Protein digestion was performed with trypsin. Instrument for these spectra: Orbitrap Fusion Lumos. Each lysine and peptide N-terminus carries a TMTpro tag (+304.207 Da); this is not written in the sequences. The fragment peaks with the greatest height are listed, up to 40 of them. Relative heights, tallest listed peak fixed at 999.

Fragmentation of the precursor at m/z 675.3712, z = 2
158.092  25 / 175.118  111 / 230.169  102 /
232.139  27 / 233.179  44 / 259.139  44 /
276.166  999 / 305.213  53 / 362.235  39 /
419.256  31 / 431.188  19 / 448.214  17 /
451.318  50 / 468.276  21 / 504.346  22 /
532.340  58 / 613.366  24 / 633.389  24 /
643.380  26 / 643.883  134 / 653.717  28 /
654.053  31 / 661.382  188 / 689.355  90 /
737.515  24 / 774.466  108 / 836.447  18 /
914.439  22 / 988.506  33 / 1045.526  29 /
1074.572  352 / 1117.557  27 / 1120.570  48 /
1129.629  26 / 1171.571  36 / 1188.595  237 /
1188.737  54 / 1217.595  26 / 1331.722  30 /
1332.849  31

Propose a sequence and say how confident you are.
GGLELQGDTR - 99%

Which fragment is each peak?
y1 = 175.118; y2 = 276.166; y4 = 448.214; y6 = 689.355; y9 = 988.506; b1 = 362.235; b2 = 419.256; b3 = 532.340; b4 = 661.382; b5 = 774.466; b8 = 1074.572; y1-NH3 = 158.092; y2-NH3 = 259.139; y4-NH3 = 431.188; a3 = 504.346; a4 = 633.389; whole tag = 305.213

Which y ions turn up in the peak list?
y1, y2, y4, y6 and y9.

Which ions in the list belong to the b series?
b1, b2, b3, b4, b5 and b8.

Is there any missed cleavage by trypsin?
None present.

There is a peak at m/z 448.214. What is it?
The signal at m/z 448.214 is annotated y4: the last 4 residues (GDTR), charge 1+.